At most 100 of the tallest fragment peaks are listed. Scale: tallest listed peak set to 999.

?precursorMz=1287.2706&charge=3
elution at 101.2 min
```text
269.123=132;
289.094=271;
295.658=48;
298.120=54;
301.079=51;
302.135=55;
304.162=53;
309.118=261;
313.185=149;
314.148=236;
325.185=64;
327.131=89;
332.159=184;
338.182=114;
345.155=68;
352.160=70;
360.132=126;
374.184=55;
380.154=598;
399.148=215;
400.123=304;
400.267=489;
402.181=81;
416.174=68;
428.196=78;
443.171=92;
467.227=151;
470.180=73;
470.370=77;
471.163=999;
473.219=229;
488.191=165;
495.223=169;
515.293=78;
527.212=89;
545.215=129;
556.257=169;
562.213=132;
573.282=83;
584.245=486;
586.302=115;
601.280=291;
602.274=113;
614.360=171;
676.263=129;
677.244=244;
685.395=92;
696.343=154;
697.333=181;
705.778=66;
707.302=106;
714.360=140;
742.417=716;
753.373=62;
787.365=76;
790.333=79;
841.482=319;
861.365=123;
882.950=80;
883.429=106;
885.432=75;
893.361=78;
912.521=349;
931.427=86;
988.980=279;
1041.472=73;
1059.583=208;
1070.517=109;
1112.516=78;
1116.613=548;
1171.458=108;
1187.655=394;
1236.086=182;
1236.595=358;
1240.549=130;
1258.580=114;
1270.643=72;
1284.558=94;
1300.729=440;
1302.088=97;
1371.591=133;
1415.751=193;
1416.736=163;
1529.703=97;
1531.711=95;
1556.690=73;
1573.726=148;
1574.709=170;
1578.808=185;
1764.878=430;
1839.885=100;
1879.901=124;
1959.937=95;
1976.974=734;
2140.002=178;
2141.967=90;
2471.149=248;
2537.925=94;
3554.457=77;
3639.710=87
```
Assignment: QAGC[+57.0215]ALIGGETAEMPSFYPDGEYDLAGFAVGAVDRPK [high, 99%]
Theoretical neutral mass: 3858.7869 Da
Precursor error: +0.8 ppm
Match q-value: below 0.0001
Organism: Nitrospira moscoviensis
Ions assigned: 400.267 (y3), 515.293 (y4), 614.360 (y5), 685.395 (y6), 742.417 (y7), 841.482 (y8), 912.521 (y9), 1059.583 (y10), 1116.613 (y11), 1187.655 (y12), 1300.729 (y13), 1415.751 (y14), 1578.808 (y15), 1764.878 (y17), 882.950 (y17++), 1879.901 (y18), 1976.974 (y19), 988.980 (y19++), 2140.002 (y20), 1070.517 (y20++), 2471.149 (y23), 1236.086 (y23++), 488.191 (b5), 601.280 (b6), 714.360 (b7), 1258.580 (b13), 1573.726 (b16), 1959.937 (y19-NH3), 399.148 (b4-H2O), 400.123 (b4-NH3), 470.180 (b5-H2O), 471.163 (b5-NH3), 584.245 (b6-NH3), 696.343 (b7-H2O), 697.333 (b7-NH3), 753.373 (b8-H2O), 1041.472 (b11-NH3), 1112.516 (b12-NH3), 1240.549 (b13-H2O), 1371.591 (b14-H2O), 1556.690 (b16-NH3), 573.282 (a6), 289.094 (AGC[+57.0215] internal), 302.135 (ETA internal), 314.148 (PSF-H2O internal), 332.159 (PSF internal), 345.155 (C[+57.0215]AL internal), 360.132 (AGC[+57.0215]A internal), 402.181 (GC[+57.0215]AL internal), 495.223 (PSFY internal), 562.213 (PDGEY internal), 707.302 (PSFYPD internal), 1236.595 (y23++ isotope)

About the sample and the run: The sample was obtained from Nitrospira moscoviensis. Experimental condition: run type: fraction series; strain: M-1; genome: NZ_CP011801.1; material: cells; medium: NOB mineral salts medium with nitrite; setting: membrane bioreactor, steady state; extract: soluble protein fraction, high pH reversed-phase fractionated; fraction: high pH fraction 6. Protein cleavage by trypsin. For these measurements the instrument was Q Exactive.